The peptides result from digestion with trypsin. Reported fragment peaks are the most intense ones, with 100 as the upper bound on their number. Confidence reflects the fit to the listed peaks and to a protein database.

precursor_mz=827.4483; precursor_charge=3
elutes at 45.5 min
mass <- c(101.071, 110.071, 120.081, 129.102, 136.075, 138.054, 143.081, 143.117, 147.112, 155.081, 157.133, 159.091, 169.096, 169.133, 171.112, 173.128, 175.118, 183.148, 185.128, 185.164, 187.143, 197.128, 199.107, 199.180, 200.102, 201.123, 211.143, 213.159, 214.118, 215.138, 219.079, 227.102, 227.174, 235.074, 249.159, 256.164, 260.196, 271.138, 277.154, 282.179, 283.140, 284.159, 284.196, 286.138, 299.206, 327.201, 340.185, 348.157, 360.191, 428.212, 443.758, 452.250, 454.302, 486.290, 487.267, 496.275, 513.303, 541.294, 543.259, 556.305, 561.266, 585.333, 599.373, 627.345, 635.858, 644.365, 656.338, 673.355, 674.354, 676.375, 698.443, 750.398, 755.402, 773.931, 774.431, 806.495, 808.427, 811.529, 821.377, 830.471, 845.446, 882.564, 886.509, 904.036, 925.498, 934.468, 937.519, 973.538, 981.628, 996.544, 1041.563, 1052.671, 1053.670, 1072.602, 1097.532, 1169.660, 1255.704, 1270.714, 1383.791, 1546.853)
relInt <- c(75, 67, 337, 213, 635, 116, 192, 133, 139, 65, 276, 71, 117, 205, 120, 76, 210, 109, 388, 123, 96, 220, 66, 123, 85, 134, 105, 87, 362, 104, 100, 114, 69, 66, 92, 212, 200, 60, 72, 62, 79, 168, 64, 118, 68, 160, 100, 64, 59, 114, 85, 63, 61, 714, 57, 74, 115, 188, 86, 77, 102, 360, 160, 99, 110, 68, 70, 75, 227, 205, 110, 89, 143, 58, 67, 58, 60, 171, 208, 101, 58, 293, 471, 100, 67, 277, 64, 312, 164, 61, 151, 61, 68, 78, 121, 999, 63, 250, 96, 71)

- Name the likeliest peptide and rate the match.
  IASMGFDVLYLTPVSPIGTTNRK - confident, 99%

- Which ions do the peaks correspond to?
  * 1169.660 = y11
* 136.075 = imm Y
* 886.509 = y8
* 185.128 = b2
* 585.333 = y11++
* 120.081 = imm F
* 973.538 = y9
* 934.468 = b9
* 157.133 = a2
* 1270.714 = y12
* 129.102 = y1-H2O
* 821.377 = b8
* 676.375 = y6
* 284.159 = int PVS
* 147.112 = y1
* 1097.532 = b10
* 635.858 = y12++
* 830.471 = y15++
* 627.345 = y12-NH3++
* 1383.791 = y13
* 443.758 = y8++
* 1072.602 = y10
* 1546.853 = y14
* 774.431 = y14++ M+1
* 937.519 = y17++
* 773.931 = y14++
Likely interfering peptide: AAALSM[+15.9949]IPTKTGAAQAVALVIPELK (3+, m/z 827.48): b2 143.081, b3 214.118, y2 260.196, b4 327.201, y4 486.290, b6 561.266, y5 599.373, b7 674.354, y6 698.443, y7 811.529, y8 882.564, y9 981.628, y10 1052.671